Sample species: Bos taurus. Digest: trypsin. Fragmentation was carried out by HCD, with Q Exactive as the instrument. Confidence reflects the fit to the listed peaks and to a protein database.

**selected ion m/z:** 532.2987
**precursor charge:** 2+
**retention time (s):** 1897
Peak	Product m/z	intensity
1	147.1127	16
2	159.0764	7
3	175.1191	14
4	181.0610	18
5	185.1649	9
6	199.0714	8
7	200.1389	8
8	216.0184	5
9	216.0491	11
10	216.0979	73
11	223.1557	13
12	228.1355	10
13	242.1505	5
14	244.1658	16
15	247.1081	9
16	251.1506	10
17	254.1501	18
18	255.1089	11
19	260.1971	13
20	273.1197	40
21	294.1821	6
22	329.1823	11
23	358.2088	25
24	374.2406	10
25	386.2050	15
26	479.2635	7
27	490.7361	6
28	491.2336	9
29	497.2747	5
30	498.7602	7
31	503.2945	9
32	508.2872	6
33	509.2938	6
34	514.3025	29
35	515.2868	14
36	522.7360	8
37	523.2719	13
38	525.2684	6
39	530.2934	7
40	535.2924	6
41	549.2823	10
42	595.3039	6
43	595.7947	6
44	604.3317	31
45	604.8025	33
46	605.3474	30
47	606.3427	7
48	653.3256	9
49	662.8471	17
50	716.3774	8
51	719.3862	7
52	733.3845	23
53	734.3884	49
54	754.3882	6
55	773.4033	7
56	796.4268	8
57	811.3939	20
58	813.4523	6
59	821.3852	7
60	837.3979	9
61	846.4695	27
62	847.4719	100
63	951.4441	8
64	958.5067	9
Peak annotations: 147.1127 (y(1)); 515.2868 (y(5)); 813.4523 (y(8)); 251.1506 (b(2)); 200.1389 (y(2)-H2O); 329.1823 (y(3)-H2O); 497.2747 (y(5)-H2O); 796.4268 (y(8)-NH3); 223.1557 (a(2))
Match: HIQLGPAEAK (high)
Modified residues: none | Cleavages seen: 3 of 9 | Source protein: Synemin (SYNM, E1BIS6)